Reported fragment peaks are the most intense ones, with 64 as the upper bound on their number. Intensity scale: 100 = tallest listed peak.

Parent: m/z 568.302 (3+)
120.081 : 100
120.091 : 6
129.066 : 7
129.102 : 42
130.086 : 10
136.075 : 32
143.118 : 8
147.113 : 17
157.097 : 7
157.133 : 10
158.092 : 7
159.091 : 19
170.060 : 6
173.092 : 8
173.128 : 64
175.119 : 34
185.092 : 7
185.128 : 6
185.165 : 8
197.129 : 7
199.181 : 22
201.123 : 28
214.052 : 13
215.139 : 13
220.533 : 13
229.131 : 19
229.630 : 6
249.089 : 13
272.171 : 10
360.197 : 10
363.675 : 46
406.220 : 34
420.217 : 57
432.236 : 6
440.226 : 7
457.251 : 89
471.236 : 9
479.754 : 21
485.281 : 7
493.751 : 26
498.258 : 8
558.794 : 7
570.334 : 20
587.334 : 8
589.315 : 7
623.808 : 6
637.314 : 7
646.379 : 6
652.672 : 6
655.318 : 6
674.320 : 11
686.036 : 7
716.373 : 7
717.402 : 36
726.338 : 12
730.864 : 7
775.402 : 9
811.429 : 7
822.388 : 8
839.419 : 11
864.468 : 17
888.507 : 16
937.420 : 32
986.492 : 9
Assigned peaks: 175.119 -> y1, 360.197 -> y4, 457.251 -> y5, 229.131 -> y5(2+), 570.334 -> y6, 717.402 -> y7, 864.468 -> y8, 498.258 -> b4, 726.338 -> b7, 363.675 -> b7(2+), 839.419 -> b8, 420.217 -> b8(2+), 986.492 -> b9, 493.751 -> b9(2+), 158.092 -> y1-NH3, 440.226 -> y5-NH3, 822.388 -> b8-NH3, 811.429 -> a8, 129.066 -> internal-GA, 120.081 -> Imm-F
Candidate peptides:
- GRFHGGNLFFLPGGAR, high
Modified residues: none
Molecular formula: C79H115N25O18
Monoisotopic mass: 1701.8852 Da
Backbone bonds with an ion: 8 of 15
Source protein: FAD-linked sulfhydryl oxidase ALR (GFER, P55789)
Taxon: Homo sapiens
Observed mass: 1701.884 Da

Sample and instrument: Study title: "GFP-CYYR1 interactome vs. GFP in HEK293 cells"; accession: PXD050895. Sample source (organism): Homo sapiens. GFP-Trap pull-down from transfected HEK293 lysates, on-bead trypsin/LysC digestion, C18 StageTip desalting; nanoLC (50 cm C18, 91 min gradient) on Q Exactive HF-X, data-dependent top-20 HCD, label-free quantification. Conditions of this sample: strain: HEK293; material: cell lysate; extract: GFP-Trap affinity pull-down. Protein cleavage by trypsin. Instrument: Q Exactive HF-X (fragmentation by HCD).